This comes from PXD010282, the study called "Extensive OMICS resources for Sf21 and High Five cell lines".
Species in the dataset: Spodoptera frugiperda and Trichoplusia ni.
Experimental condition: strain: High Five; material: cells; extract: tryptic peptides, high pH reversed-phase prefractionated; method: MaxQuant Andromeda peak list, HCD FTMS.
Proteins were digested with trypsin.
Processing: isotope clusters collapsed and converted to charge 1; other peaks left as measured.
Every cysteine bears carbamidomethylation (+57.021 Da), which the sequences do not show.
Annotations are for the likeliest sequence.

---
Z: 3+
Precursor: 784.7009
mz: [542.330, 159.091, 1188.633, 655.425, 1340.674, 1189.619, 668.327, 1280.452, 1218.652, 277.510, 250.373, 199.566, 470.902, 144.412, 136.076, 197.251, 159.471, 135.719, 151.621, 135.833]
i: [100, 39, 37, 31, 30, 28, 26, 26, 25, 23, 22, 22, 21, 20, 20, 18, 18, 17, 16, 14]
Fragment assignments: 136.076 imm. Y, 159.091 imm. W, 542.330 y5, 655.425 y6, 1188.633 y11
Candidate sequences:
1. DMGTPSEM(+15.99)IWPGYSELPAVQK 30%
2. DM(+15.99)GTPSEMIWPGYSELPAVQK 30%
Measured neutral mass: 2351.081 Da